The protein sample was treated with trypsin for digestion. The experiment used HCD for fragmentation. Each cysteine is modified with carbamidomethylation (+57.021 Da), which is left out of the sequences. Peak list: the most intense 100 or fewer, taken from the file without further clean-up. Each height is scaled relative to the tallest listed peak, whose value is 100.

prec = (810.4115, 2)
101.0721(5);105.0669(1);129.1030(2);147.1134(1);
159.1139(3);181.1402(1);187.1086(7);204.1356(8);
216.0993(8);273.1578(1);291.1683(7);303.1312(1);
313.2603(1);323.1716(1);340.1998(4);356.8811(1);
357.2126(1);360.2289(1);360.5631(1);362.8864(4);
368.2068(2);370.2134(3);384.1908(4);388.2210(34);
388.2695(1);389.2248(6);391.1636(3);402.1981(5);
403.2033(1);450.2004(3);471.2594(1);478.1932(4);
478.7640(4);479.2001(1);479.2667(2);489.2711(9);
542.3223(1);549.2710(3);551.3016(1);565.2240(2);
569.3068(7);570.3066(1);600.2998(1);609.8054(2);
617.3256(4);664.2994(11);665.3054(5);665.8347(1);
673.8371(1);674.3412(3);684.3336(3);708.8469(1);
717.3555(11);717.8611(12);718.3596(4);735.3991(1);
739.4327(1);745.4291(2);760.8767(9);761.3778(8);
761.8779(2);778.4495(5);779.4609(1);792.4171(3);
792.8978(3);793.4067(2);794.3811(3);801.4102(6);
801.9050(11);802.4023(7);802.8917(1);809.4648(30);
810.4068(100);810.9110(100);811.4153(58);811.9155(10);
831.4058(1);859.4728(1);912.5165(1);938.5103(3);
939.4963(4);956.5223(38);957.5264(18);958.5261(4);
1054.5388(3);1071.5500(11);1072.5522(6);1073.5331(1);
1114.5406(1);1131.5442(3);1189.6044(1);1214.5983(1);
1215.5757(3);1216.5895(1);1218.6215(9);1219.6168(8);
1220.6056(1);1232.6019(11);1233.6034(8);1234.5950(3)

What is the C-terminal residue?
Lysine (K).

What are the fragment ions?
imm(Q) at 101.0721 | y1-H2O at 129.1030 | y1 at 147.1134 | a2 at 159.1139 | b2 at 187.1086 | y2 at 204.1356 | internal-SQ at 216.0993 | y3-H2O at 273.1578 | y3 at 291.1683 | internal-SSQ at 303.1312 | internal-PNK at 340.1998 | y4-H2O at 370.2134 | b4-H2O at 384.1908 | y4 at 388.2210 | y4 iso1 at 389.2248 | internal-QFD at 391.1636 | b4 at 402.1981 | b4 iso1 at 403.2033 | internal-SSQF at 450.2004 | y5-H2O at 471.2594 | internal-SQFD at 478.1932 | y9²⁺ at 478.7640 | internal-SQFD iso1 at 479.2001 | y9²⁺ iso1 at 479.2667 | y5 at 489.2711 | b5 at 549.2710 | internal-PNKQT at 569.3068 | internal-PNKQT iso1 at 570.3066 | y6-NH3 at 600.2998 | y11²⁺ at 609.8054 | y6 at 617.3256 | b6 at 664.2994 | b6 iso1 at 665.3054 | y12²⁺ at 673.8371 | b13²⁺ at 708.8469 | y13²⁺ at 717.3555 | y13²⁺ iso1 at 717.8611 | y13²⁺ iso2 at 718.3596 | y7 at 745.4291 | y14²⁺ at 760.8767 | y14²⁺ iso1 at 761.3778 | y14²⁺ iso2 at 761.8779 | prec-H2O²⁺ at 801.4102 | prec-NH3²⁺ at 801.9050 | prec-NH3²⁺ iso1 at 802.4023 | prec²⁺ at 810.4068 | prec²⁺ iso1 at 810.9110 | prec²⁺ iso2 at 811.4153 | prec²⁺ iso3 at 811.9155 | y8 at 859.4728 | y9-H2O at 938.5103 | y9-NH3 at 939.4963 | y9 at 956.5223 | y9 iso1 at 957.5264 | y9 iso2 at 958.5261 | y10 at 1071.5500 | y10 iso1 at 1072.5522 | b10 at 1131.5442 | b11-H2O at 1214.5983 | b11-NH3 at 1215.5757 | b11-NH3 iso1 at 1216.5895 | y11 at 1218.6215 | y11 iso1 at 1219.6168 | b11 at 1232.6019 | b11 iso1 at 1233.6034

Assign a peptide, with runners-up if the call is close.
1. VSSQFDPNKQTPSGK (prob. 0.99)

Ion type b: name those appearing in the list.
b2, b4, b5, b6, b10, b11 and b13.

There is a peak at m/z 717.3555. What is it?
m/z 717.3555 = y13²⁺; the last 13 residues (SQFDPNKQTPSGK), charge 2+.

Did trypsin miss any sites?
1, C-terminal to K9.

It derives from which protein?
Exosome complex component 10 (EXOSC10, Q01780), residues 836 to 850.